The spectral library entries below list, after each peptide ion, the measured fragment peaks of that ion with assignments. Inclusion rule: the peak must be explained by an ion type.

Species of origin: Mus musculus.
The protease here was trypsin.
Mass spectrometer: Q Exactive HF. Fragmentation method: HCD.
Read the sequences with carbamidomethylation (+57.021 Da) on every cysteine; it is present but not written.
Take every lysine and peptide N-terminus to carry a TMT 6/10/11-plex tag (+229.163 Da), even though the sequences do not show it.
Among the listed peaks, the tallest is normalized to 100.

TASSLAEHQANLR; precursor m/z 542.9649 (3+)
158.093/11 y1-NH3
175.119/63 y1
186.087/28 int. AN
230.170/100 whole tag
249.098/20 int. EH-H2O
266.125/11 int. HQ
267.109/11 int. EH
271.177/10 y2-NH3
331.218/11 b1
402.245/7 y3
473.283/43 y4
489.288/35 b3
548.325/15 a4
558.309/30 b4-H2O
576.320/81 b4
584.316/16 y5-NH3
601.342/41 y5
661.409/14 a5
671.393/9 b5-H2O
689.403/39 b5
738.401/26 y6
760.442/22 b6
889.483/14 b7
938.482/11 y8
Conf.: 0.99

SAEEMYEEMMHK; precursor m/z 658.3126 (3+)
136.076/100 Y immonium
230.170/95 whole tag
257.171/16 y2++
259.093/6 int. EE
376.276/85 y1
513.336/52 y2
517.282/34 b3
618.330/9 a4
644.375/20 y3
646.325/81 b4
749.369/7 a5
777.366/68 b5
904.460/5 y5
912.435/6 a6
940.428/18 b6
1069.472/16 b7
1198.512/16 b8
Conf.: 0.99

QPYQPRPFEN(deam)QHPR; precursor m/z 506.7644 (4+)
136.076/6 Y immonium
158.092/12 y1-NH3
175.119/64 y1
205.119/6 y3++
217.134/8 int. PF-CO
230.170/45 whole tag
235.119/6 int. HP
245.129/7 int. PF
254.161/20 y2-H2O
255.145/22 y2-NH3
272.172/89 y2
330.233/30 a1
358.228/100 b1
409.230/14 y3
455.282/6 b2
520.263/15 y4-NH3
537.289/14 y4
590.351/7 a3
618.346/12 b3
742.351/8 int. PRPFEN(deam)
744.379/7 b10++
744.880/7 b10++ isotope
746.404/8 b4
1025.482/7 y8
Conf.: 0.98